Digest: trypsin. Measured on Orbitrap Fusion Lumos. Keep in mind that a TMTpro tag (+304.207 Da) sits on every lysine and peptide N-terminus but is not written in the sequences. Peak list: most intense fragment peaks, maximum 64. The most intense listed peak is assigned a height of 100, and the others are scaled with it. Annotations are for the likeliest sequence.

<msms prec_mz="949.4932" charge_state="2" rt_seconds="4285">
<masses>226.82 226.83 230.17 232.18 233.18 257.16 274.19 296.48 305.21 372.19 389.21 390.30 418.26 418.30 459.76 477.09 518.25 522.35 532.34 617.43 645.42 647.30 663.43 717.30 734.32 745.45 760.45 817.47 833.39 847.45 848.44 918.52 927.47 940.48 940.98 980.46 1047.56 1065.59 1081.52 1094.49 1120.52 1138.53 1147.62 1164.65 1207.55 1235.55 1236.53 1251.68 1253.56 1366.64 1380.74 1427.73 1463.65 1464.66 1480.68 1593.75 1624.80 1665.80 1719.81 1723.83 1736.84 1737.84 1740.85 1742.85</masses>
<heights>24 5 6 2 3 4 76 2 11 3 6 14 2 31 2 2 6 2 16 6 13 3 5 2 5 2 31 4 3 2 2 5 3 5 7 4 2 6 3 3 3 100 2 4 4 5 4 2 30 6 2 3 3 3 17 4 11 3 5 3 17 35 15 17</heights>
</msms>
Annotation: 274.19 -> y2, 389.21 -> y3, 518.25 -> y4, 647.30 -> y5, 1081.52 -> y9, 1138.53 -> y10, 1253.56 -> y11, 1366.64 -> y12, 1480.68 -> y13, 418.30 -> b1, 532.34 -> b2, 645.42 -> b3, 760.45 -> b4, 817.47 -> b5, 1251.68 -> b9, 1380.74 -> b10, 1624.80 -> b12, 257.16 -> y2-NH3, 372.19 -> y3-NH3, 1120.52 -> y10-H2O, 1235.55 -> y11-H2O, 1236.53 -> y11-NH3, 1463.65 -> y13-NH3, 390.30 -> a1, 617.43 -> a3, 940.48 -> prec-H2O²⁺, 940.98 -> prec-NH3²⁺, 305.21 -> intact tag, 1464.66 -> y13-NH3 M+1
Match: INLN[Deamidated]GSFVTEEDVR
Estimated confidence: high
Next best: none
Mass error: -1.9 ppm; Intensity explained: 67%; Cleavages seen: 9 of 13; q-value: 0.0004; Species: Bdellovibrio bacteriovorus; Observed mass: 1896.972 Da